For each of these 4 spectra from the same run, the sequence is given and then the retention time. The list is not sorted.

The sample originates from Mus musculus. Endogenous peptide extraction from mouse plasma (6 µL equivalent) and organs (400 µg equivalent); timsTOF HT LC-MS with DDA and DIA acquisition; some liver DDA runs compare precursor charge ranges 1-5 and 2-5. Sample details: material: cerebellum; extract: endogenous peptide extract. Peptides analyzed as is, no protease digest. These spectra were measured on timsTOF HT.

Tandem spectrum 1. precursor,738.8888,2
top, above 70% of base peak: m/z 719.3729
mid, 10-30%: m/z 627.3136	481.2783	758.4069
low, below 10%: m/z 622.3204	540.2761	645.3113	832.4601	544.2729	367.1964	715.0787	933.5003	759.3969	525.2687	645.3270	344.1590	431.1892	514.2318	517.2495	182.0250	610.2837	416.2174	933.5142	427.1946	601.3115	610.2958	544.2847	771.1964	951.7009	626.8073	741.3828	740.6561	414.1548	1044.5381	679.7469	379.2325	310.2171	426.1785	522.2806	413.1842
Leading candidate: ISSQQTIPPSAKYG (firm, 99%)
Assignments: y3 at 367.1964, y5 at 525.2687, y6 at 622.3204, y7 at 719.3729, y8 at 832.4601, y9 at 933.5003, b4 at 416.2174, b5 at 544.2729, b6 at 645.3270, b7 at 758.4069, y10-NH3 at 1044.5381, y10-H2O^2+ at 522.2806, b6-H2O at 627.3136, b7-NH3 at 741.3828, internal SQQ at 344.1590, internal SSQQ at 431.1892, internal PPSAK at 481.2783
Elution time: 15.2 minutes

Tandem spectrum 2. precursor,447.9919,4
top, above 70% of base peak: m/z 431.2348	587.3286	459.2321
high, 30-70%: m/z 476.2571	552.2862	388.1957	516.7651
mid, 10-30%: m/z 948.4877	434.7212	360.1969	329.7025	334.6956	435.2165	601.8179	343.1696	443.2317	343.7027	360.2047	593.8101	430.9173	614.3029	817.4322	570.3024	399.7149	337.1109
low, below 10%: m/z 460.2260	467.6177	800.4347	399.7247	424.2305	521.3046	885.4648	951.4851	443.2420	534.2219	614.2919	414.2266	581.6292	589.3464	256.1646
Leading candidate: RSGSAKVAFSAIRSTNH (firm, 99%)
Assignments: y5 at 614.3029, y7^2+ at 399.7149, y8 at 885.4648, y8^2+ at 443.2317, y9^2+ at 516.7651, y10^2+ at 552.2862, y11^2+ at 601.8179, b4 at 388.1957, b5 at 459.2321, b6 at 587.3286, b7^2+ at 343.7027, y8-NH3^2+ at 434.7212, b6-NH3 at 570.3024, b7-H2O^2+ at 334.6956, a5 at 431.2348
Elution time: 10.4 minutes

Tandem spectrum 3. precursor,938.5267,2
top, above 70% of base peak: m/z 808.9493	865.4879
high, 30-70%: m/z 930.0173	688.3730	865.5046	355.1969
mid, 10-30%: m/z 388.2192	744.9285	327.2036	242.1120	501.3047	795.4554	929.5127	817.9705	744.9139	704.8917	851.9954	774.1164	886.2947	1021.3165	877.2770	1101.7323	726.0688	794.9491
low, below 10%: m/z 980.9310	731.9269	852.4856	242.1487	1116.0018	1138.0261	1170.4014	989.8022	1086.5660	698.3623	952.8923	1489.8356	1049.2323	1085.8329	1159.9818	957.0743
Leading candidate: [Acetyl]-AQILPIRFQEHLQLQ (firm, 99%)
Assignments: y3 at 388.2192, y4 at 501.3047, y11^2+ at 704.8917, y13^2+ at 817.9705, b2 at 242.1120, b3 at 355.1969, b11^2+ at 688.3730, b12^2+ at 744.9139, b13^2+ at 808.9493, b14^2+ at 865.4879, y2-H2O at 242.1487, a3 at 327.2036, parent-H2O^2+ at 929.5127, parent-NH3^2+ at 930.0173
Elution time: 45.8 minutes

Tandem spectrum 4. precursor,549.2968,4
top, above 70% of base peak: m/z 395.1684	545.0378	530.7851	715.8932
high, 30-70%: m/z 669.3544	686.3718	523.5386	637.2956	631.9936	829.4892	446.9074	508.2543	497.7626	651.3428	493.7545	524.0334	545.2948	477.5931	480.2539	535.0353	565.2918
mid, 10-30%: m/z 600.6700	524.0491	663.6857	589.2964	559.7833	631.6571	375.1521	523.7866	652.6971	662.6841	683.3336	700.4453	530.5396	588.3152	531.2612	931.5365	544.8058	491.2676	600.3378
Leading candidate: HAADLEKKQNETENRKLLG (firm, 99%)
Assignments: y6 at 700.4453, y7 at 829.4892, y11^2+ at 651.3428, y15^3+ at 600.6700, y17^3+ at 662.6841, y18^3+ at 686.3718, b4 at 395.1684, b5 at 508.2543, b6 at 637.2956, b12^2+ at 683.3336, b16^3+ at 631.6571, b17^3+ at 669.3544, b10-NH3^2+ at 559.7833, a5 at 480.2539, parent-NH3^4+ at 545.0378, b16^3+ M+1 at 631.9936
Elution time: 8.1 minutes